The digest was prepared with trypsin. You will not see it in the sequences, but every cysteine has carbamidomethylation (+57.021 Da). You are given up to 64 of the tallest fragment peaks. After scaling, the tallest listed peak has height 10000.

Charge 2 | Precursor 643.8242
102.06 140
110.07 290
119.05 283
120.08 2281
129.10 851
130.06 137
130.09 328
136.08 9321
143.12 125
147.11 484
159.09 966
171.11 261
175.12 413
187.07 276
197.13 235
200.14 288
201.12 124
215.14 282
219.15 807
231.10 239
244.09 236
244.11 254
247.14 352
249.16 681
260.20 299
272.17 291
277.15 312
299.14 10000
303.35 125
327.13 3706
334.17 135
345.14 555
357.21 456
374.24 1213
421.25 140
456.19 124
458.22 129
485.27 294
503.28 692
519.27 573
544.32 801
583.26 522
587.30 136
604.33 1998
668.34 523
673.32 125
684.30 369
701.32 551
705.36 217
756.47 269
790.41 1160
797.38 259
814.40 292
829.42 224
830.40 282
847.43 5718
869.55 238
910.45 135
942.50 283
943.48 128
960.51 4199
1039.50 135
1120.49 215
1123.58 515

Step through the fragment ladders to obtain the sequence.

Neutral precursor mass: 1285.634 Da, from m/z 643.8242 at charge 2+.

y ions: C-terminus first, starting mass water plus a proton (19.018):
y1 147.11: +128.09 = K
y2 260.20: +113.09 = L/I
y3 374.24: +114.04 = N
y4 503.28: +129.04 = E
y5 604.33: +101.05 = T
y6 790.41: +186.08 = W
y7 847.43: +57.02 = G
y8 960.51: +113.08 = L/I
y9 1123.58: +163.07 = Y
The last y ion falls 163.06 short of MH+, which corresponds to Y

The spectrum is assigned to YYIGWTENLK, calculated mass 1285.634 Da. The mass differences alone cannot distinguish L from I.

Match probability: 99%
Assignments: [(102.06, "immonium E"), (129.10, "y1-H2O+"), (130.09, "y1-NH3+"), (136.08, "immonium Y"), (143.12, "int(IG-CO)"), (147.11, "y1+"), (159.09, "immonium W"), (171.11, "int(IG)"), (231.10, "int(TE)"), (244.09, "int(EN)"), (244.11, "int(GW)"), (249.16, "int(YI-CO)"), (260.20, "y2+"), (277.15, "int(YI)"), (299.14, "a2+"), (327.13, "b2+"), (334.17, "int(YIG)"), (357.21, "y3-NH3+"), (374.24, "y3+"), (458.22, "int(TENL)"), (485.27, "y4-H2O+"), (503.28, "y4+"), (587.30, "y5-NH3+"), (604.33, "y5+"), (790.41, "y6+"), (829.42, "y7-H2O+"), (830.40, "y7-NH3+"), (847.43, "y7+"), (942.50, "y8-H2O+"), (943.48, "y8-NH3+"), (960.51, "y8+"), (1123.58, "y9+")]